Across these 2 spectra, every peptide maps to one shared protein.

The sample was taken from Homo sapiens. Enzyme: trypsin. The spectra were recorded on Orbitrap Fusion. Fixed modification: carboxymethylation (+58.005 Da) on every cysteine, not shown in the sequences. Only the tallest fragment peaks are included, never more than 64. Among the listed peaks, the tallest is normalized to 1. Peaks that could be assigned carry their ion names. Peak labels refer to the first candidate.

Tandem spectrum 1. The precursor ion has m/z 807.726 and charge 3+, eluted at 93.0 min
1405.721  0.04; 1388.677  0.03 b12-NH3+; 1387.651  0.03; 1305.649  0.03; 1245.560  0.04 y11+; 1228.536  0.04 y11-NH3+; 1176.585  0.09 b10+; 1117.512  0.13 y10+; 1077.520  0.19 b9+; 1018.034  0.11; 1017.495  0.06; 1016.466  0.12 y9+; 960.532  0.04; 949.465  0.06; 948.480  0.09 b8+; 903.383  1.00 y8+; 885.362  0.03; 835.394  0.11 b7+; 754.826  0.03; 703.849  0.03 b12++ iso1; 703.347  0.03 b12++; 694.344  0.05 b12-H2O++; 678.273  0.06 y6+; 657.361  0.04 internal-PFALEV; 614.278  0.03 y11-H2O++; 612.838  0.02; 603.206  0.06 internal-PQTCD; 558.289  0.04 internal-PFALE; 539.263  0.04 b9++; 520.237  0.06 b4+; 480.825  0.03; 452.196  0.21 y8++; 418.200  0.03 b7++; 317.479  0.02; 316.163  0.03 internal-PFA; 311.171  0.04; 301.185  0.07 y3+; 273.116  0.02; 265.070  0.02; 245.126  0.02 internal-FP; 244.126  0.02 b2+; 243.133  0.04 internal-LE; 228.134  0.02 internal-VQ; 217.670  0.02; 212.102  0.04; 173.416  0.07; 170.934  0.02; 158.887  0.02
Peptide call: KDEFPFALEVQTLPQTCDGPK - near certain

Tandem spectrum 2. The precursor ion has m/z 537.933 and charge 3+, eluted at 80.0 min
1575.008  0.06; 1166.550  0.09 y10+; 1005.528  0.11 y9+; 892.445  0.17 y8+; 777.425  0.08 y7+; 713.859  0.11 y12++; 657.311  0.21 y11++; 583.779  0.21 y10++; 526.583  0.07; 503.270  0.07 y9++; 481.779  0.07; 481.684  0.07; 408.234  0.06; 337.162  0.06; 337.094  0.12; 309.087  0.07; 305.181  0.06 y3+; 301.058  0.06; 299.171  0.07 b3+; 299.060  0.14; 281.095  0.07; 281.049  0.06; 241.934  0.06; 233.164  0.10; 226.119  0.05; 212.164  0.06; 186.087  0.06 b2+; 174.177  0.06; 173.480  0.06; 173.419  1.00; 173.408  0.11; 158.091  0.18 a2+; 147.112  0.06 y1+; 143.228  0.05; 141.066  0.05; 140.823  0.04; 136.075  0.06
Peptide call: NALFCLDSAWKSAK - near certain

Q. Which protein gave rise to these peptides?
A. Alpha-2-macroglobulin (A2M, Q7SIH1, Bos taurus).